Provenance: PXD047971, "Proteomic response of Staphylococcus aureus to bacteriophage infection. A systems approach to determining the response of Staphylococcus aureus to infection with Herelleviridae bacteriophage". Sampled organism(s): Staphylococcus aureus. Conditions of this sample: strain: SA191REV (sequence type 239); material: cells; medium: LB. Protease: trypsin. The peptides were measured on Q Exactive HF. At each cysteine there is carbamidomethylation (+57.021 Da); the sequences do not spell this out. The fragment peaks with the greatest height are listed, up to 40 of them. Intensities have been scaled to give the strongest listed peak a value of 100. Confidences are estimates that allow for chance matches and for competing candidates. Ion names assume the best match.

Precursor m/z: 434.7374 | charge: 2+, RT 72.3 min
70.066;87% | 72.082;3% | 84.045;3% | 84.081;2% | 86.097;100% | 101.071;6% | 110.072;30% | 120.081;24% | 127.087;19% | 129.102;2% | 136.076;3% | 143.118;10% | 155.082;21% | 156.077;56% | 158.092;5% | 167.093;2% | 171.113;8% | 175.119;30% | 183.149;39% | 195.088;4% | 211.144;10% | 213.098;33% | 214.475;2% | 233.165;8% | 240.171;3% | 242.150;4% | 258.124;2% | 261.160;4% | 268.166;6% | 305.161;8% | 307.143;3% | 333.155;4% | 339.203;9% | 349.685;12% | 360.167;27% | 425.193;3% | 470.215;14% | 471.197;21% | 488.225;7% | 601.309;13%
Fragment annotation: y_1 = 156.077, y_2 = 213.098, y_3 = 360.167, y_4 = 488.225, y_5 = 601.309, y_6^2 = 349.685, b_2 = 171.113, b_3 = 268.166, y_2-H2O = 195.088, y_4-H2O = 470.215, y_4-NH3 = 471.197, a_2 = 143.118, a_3 = 240.171, internal GP-CO = 127.087, internal GP = 155.082, internal PL-CO = 183.149, internal PL = 211.144, internal LQ = 242.150, internal QFG = 333.155, internal PLQ = 339.203, imm(P) = 70.066, imm(Q-NH3) = 84.045, imm(L/I) = 86.097, imm(Q) = 101.071, imm(H) = 110.072, imm(F) = 120.081
Possible peptides: {"LGPLQFGH": "99%"}
Modified residues: none
Chemical formula: C41H61N11O10
Precursor mass error: -0.0 ppm
Backbone bonds with an ion: 6 of 7
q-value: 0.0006
Precursor neutral mass: 867.460 Da